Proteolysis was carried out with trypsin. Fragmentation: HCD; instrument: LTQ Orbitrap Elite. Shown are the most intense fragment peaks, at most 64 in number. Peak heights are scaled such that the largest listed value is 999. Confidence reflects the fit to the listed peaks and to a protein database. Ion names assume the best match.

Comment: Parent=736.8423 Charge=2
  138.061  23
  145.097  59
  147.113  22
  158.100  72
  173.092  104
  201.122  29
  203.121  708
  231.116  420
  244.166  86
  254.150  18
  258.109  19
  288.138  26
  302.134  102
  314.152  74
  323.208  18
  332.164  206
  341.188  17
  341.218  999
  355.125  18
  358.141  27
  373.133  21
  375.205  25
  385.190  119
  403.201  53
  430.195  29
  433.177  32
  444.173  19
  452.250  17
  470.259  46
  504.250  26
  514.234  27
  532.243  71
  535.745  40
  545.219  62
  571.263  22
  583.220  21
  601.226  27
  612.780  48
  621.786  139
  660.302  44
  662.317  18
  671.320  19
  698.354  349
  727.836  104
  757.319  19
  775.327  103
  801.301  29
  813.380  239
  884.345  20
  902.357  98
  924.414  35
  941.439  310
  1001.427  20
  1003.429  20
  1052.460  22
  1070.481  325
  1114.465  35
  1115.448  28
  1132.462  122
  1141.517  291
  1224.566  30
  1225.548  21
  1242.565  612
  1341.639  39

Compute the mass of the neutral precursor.
1471.670 Da, from (m/z − 1.00728) × 2.

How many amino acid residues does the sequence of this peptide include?
A total of 13 residues.

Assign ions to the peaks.
147.113: y1+ +K
244.166: y2+ +P
341.218: y3+ +P
470.259: y4+ +E
698.354: y6+ +PM
813.380: y7+ +D
941.439: y8+ +Q
1070.481: y9+ +E
535.745: y9++
1141.517: y10+ +A
571.263: y10++
1242.565: y11+ +T
621.786: y11++
1341.639: y12+ +V
671.320: y12++
231.116: b2+ +MV
332.164: b3+ +T
403.201: b4+ +A
532.243: b5+ +E
660.302: b6+ +Q
775.327: b7+ +D
1003.429: b9+ +PM
1132.462: b10+ +E
323.208: y3-H2O+
452.250: y4-H2O+
924.414: y8-NH3+
1224.566: y11-H2O+
1225.548: y11-NH3+
612.780: y11-H2O++
662.317: y12-H2O++
314.152: b3-H2O+
385.190: b4-H2O+
514.234: b5-H2O+
757.319: b7-H2O+
1115.448: b10-NH3+
203.121: a2+
375.205: a4+
504.250: a5+
727.836: parent-H2O++
145.097: int TA-CO
173.092: int TA
201.122: int VT
258.109: int EQ
302.134: int TAE
355.125: int EQD-H2O
358.141: int PME
373.133: int EQD
430.195: int TAEQ
444.173: int AEQD

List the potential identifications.
MVTAEQDPMEPPK (confidence 99%)

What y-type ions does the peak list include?
y1, y2, y3, y4, y6, y7, y8, y9, y10, y11 and y12.

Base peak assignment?
m/z 341.218 is assigned as y3+, that is, the last 3 residues (PPK), charge 1+.

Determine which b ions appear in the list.
b2, b3, b4, b5, b6, b7, b9 and b10.